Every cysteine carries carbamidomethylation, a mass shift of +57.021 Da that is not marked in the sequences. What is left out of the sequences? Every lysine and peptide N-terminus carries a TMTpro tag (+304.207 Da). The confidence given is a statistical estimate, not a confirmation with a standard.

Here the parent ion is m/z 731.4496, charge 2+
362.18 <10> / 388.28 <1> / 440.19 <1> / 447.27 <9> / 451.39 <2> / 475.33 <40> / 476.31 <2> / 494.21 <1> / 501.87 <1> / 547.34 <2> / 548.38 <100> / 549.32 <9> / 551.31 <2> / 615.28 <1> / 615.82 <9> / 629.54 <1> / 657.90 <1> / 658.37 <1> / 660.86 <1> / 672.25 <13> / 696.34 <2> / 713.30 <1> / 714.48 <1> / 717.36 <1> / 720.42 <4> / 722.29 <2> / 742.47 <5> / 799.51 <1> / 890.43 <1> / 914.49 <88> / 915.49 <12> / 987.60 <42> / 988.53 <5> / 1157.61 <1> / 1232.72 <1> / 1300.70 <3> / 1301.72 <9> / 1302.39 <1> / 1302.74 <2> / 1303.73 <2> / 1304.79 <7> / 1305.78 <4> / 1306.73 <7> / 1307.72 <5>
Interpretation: GIPGLGDPK
Estimated confidence: 99%
Runners-up: -
Error: -0.1 ppm
Share of listed intensity explained: 79%
Cleavages seen: 5 of 8
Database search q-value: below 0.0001
Taxon: Streptomyces formicae
Neutral mass: 1460.885 Da
Residues whose order the peaks leave open: P3-L5, P8-K9
Peak annotations: b1 at 362.18, a2 at 447.27, b2 at 475.33, b2 isotope at 476.31, y2 at 548.38, y2 isotope at 549.32, y8 2+ at 551.31, y4 at 720.42, b5 at 742.47, b6 at 799.51, b7 at 914.49, b7 isotope at 915.49, y7 at 987.60, y7 isotope at 988.53

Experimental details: In terms of species, the sample is from Streptomyces formicae. The peptides come from proteins digested with trypsin. Fragmentation was carried out by CID, with Orbitrap Eclipse as the instrument. Fragment masses are of low resolution, good to about 0.5 m/z.